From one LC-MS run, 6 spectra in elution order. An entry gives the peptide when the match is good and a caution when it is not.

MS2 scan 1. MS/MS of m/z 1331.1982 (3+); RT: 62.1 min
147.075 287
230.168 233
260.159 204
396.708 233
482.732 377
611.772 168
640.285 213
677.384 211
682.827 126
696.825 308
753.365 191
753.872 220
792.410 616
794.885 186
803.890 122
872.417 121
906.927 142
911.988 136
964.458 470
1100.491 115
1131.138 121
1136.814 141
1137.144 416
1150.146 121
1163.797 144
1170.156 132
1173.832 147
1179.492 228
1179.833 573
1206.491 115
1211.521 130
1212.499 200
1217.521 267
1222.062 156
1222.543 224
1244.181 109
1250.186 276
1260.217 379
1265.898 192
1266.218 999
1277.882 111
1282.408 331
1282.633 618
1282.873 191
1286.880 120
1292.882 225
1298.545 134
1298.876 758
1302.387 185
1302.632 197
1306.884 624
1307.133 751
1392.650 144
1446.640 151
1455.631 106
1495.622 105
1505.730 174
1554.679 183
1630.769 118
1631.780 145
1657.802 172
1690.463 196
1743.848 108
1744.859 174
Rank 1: [+304.2071]-TRDDGDEEGLLTHS[+79.9663]EEELEHS[+79.9663]QDTDADDGALQ
Match probability: 0.65
Other possibilities: [+304.2071]-TRDDGDEEGLLTHS[+79.9663]EEELEHSQDT[+79.9663]DADDGALQ (0.25)
The peaks do not settle the modification site.
Ion assignments (first sequence): y1 = 147.075 | y2 = 260.159 | b4^2+ = 396.708 | b6^2+ = 482.732 | b8^2+ = 611.772 | b9^2+ = 640.285 | b3 = 677.384 | b10^2+ = 696.825 | b11^2+ = 753.365 | b11^2+ M+1 = 753.872 | b4 = 792.410 | b12-H2O^2+ = 794.885 | b12^2+ = 803.890 | b13^2+ = 872.417 | b14-H3PO4^2+ = 906.927 | b6 = 964.458 | b17-H3PO4^2+ = 1100.491 | b8 = 1222.543 | prec-H3PO4^3+ = 1298.545 | b10 = 1392.650 | b11 = 1505.730

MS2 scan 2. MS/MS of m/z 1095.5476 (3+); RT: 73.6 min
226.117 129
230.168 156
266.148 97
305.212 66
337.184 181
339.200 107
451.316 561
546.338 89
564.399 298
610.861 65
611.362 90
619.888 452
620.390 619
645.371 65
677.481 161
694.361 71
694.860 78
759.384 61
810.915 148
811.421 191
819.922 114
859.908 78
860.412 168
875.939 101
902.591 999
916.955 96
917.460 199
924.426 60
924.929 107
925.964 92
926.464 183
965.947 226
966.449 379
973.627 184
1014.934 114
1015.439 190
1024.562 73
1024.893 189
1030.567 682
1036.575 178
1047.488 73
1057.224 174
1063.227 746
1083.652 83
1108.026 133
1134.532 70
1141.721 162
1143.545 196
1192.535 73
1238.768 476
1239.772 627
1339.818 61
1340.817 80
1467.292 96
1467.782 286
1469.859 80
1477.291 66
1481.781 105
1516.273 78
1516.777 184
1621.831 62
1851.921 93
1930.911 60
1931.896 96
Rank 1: [+304.2071]-K[+304.2071]RES[+79.9663]ES[+79.9663]ESDETPPAAPQLIK[+304.2071]
Match probability: 0.90
Other possibilities: [+304.2071]-K[+304.2071]RES[+79.9663]ESES[+79.9663]DETPPAAPQLIK[+304.2071] (0.05)
The peaks do not settle the modification site.
Modifications: a TMTpro tag on the N-terminus, a TMTpro tag on K1, phosphorylation on S4, phosphorylation on S6 and a TMTpro tag on K20
Ion assignments (first sequence): internal PPA = 266.148 | intact tag = 305.212 | internal PPAA = 337.184 | internal PQL = 339.200 | y1 = 451.316 | b4-H3PO4^2+ = 546.338 | y2 = 564.399 | b5-H3PO4^2+ = 610.861 | b5-H3PO4^2+ M+1 = 611.362 | y9^2+ = 619.888 | y9^2+ M+1 = 620.390 | y3 = 677.481 | b6-H3PO4^2+ = 694.361 | b6-H3PO4^2+ M+1 = 694.860 | b9-H3PO4^2+ = 859.908 | y5 = 902.591 | b10-H3PO4^2+ = 924.426 | b10-H3PO4^2+ M+1 = 924.929 | y6 = 973.627 | b11-H2O^2+ = 1014.934 | b11-H2O^2+ M+1 = 1015.439 | y8 = 1141.721 | y9 = 1238.768 | y9 M+1 = 1239.772 | y10 = 1339.818 | y10 M+1 = 1340.817

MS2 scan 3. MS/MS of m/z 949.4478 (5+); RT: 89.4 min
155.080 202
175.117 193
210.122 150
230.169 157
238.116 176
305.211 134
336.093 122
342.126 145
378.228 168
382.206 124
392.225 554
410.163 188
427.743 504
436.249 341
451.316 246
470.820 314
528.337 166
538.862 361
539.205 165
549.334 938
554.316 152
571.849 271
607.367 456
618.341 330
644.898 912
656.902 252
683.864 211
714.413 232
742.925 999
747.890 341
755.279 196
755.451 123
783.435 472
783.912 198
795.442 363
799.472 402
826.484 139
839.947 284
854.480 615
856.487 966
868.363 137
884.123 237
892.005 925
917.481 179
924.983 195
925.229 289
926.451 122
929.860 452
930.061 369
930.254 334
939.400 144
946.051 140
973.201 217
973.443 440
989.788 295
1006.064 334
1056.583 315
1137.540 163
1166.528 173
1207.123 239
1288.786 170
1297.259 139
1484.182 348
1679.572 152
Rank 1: [+304.2071]-MLPHAPGVQMQAIPEDAVHEDS[+79.9663]GDEDGEDPDK[+304.2071]RISIR
Match probability: 0.90
Modifications: a TMTpro tag on the N-terminus, phosphorylation on S22 and a TMTpro tag on K32; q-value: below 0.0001
Ion assignments: y1 = 175.117 | intact tag = 305.211 | internal PED = 342.126 | internal PGVQ = 382.206 | b4^2+ = 392.225 | b5^2+ = 427.743 | b1 = 436.249 | y6^2+ = 538.862 | b2 = 549.334 | b8^2+ = 554.316 | b9^2+ = 618.341 | y8^2+ = 644.898 | b10^2+ = 683.864 | b11^2+ = 747.890 | y11^2+ = 795.442 | a5 = 826.484 | b13^2+ = 839.947 | b5 = 854.480 | y13^2+ = 917.481 | prec-H3PO4^5+ = 929.860 | prec-H3PO4^5+ M+1 = 930.061 | prec-H3PO4^5+ M+2 = 930.254 | prec-NH3^5+ = 946.051 | y8 = 1288.786 | y32^3+ = 1297.259 | y24-H3PO4^2+ = 1484.182

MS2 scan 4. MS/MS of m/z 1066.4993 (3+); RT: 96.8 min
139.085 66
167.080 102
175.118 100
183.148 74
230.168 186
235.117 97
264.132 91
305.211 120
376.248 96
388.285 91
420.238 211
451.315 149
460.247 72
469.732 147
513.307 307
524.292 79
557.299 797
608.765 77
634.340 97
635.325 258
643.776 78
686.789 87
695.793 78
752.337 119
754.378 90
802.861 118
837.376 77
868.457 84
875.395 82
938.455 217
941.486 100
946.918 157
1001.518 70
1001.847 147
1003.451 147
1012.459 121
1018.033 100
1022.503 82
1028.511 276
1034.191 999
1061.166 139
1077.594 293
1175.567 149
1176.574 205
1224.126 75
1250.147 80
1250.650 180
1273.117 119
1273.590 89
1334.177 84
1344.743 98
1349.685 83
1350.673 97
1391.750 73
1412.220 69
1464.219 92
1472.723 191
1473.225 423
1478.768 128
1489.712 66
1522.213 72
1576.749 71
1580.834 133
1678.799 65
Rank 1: [+304.2071]-NSQPHS[+79.9663]PTSSLTSGGSLPLLQS[+79.9663]PPSTR
Match probability: 0.30
Other possibilities: [+304.2071]-NSQPHSPTS[+79.9663]SLTSGGSLPLLQS[+79.9663]PPSTR (0.20); [+304.2071]-NSQPHSPTSS[+79.9663]LTSGGSLPLLQS[+79.9663]PPSTR (0.20); [+304.2071]-NSQPHSPT[+79.9663]SSLTSGGSLPLLQS[+79.9663]PPSTR (0.10)
The peaks do not settle the modification site.
Ion assignments (first sequence): y1 = 175.118 | intact tag = 305.211 | y4 = 460.247 | y5 = 557.299 | b8-NH3^2+ = 608.765 | b3 = 634.340 | b10-NH3^2+ = 695.793 | b11-NH3^2+ = 752.337 | y7-H3PO4 = 754.378 | b12-NH3^2+ = 802.861 | b5 = 868.457 | b16-NH3^2+ = 946.918 | b17-NH3^2+ = 1003.451 | y10-H3PO4 = 1077.594 | y10 = 1175.567 | y10 M+1 = 1176.574 | y24-H2O^2+ = 1273.590 | y14-H3PO4 = 1391.750 | y14-NH3 = 1472.723 | y15-H3PO4 = 1478.768 | y14 = 1489.712 | y15 = 1576.749

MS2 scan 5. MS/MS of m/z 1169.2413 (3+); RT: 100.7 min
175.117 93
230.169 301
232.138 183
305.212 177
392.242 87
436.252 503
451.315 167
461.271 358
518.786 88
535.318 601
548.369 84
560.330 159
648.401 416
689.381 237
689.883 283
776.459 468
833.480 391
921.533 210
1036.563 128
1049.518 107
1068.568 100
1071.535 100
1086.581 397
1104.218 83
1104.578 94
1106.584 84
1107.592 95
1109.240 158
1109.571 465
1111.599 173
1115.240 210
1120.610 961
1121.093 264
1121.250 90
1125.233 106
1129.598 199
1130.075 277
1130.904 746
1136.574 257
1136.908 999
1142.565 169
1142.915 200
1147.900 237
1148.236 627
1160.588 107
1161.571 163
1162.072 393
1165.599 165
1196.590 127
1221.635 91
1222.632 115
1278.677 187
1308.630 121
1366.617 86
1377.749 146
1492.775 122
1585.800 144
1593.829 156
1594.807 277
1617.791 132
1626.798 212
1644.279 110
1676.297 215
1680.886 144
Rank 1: [+304.2071]-MVIQGPSS[+79.9663]PQGEAM[+15.9949]VTDVLEDQK[+304.2071]EGR
Match probability: 0.75
Other possibilities: [+304.2071]-MVIQGPS[+79.9663]SPQGEAM[+15.9949]VTDVLEDQK[+304.2071]EGR (0.20)
The peaks do not settle the modification site.
Ion assignments (first sequence): y1 = 175.117 | y2 = 232.138 | intact tag = 305.212 | b1 = 436.252 | y5^2+ = 461.271 | y6^2+ = 518.786 | b2 = 535.318 | b3 = 648.401 | y9^2+ = 689.381 | y9^2+ M+1 = 689.883 | b4 = 776.459 | b5 = 833.480 | y5 = 921.533 | y6 = 1036.563 | b8-H3PO4 = 1086.581 | prec-H3PO4^3+ = 1136.574 | prec-H3PO4^3+ M+1 = 1136.908 | prec-CH4SO^3+ = 1147.900 | prec-CH4SO^3+ M+1 = 1148.236 | y18^2+ = 1161.571 | y18^2+ M+1 = 1162.072 | y7 = 1165.599 | y8 = 1278.677 | y9 = 1377.749 | y10 = 1492.775 | y11 = 1593.829

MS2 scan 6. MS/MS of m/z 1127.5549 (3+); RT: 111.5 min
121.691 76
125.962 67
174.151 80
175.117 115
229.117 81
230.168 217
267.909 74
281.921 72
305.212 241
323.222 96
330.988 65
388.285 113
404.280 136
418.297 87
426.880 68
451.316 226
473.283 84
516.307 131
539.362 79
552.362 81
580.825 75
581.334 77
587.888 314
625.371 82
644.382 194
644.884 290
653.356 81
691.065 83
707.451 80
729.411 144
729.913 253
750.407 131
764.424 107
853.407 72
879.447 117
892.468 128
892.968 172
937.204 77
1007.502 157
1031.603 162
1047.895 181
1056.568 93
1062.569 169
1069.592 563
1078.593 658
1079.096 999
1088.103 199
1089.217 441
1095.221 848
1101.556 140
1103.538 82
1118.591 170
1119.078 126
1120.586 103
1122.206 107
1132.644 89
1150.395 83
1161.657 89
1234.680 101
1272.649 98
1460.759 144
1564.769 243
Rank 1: [+304.2071]-NMTVEQLLTGS[+79.9663]PTS[+79.9663]PTVEPEK[+304.2071]PTR
Match probability: 0.60
Other possibilities: [+304.2071]-NMTVEQLLT[+79.9663]GSPTS[+79.9663]PTVEPEK[+304.2071]PTR (0.10); [+304.2071]-NMTVEQLLTGS[+79.9663]PT[+79.9663]SPTVEPEK[+304.2071]PTR (0.10)
The peaks do not settle the modification site.
Ion assignments (first sequence): y1 = 175.117 | intact tag = 305.212 | y6^2+ = 516.307 | y7^2+ = 580.825 | y10^2+ = 729.411 | y10^2+ M+1 = 729.913 | b4 = 750.407 | b5 = 879.447 | b6 = 1007.502 | y6 = 1031.603 | b7 = 1120.586 | b11-H3PO4 = 1460.759

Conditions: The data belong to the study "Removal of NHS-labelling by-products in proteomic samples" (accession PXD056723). Species in the dataset: Homo sapiens and Bos taurus. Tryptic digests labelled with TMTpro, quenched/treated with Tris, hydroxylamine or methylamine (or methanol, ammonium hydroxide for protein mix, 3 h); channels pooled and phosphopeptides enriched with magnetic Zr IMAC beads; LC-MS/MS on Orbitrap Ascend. The protease used was trypsin. Instrument used: Orbitrap Ascend. Fragmentation used: HCD.